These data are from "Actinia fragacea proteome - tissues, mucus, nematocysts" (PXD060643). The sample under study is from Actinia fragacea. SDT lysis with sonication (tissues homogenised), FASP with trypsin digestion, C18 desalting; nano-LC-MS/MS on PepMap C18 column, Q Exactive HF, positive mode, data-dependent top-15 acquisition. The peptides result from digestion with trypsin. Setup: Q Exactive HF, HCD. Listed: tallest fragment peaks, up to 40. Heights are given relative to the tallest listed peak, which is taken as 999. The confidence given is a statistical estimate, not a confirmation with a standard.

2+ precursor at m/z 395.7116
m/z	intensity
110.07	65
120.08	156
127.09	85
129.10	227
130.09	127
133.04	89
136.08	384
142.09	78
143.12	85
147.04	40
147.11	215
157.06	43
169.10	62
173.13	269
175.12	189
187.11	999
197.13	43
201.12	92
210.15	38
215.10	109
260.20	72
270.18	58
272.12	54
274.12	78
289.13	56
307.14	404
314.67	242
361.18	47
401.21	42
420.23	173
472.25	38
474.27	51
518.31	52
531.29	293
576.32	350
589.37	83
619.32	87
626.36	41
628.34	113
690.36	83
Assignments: 129.10 = y1-H2O; 130.09 = y1-NH3; 133.04 = C(cam) immonium; 147.11 = y1; 187.11 = a2; 215.10 = b2; 270.18 = int. GVI; 272.12 = b3; 274.12 = int. IC(+57.02); 289.13 = y2-H2O; 307.14 = y2; 420.23 = y3; 576.32 = y5
Match: DVGVIC(+57.02)K (98%)
Modified residues: carbamidomethylation on C6 | Elemental formula: C33H59N9O11S | Calculated monoisotopic mass: 789.4055 Da | Precursor error: +4.0 ppm | Backbone bonds with an ion: 5 of 6 | Protein match: Deleted in malignant brain tumors 1 protein-like isoform X1 (LOC116287703, A0A6P8H1H4) | Measured neutral mass: 789.409 Da | Stretches of unproven order: D1-V2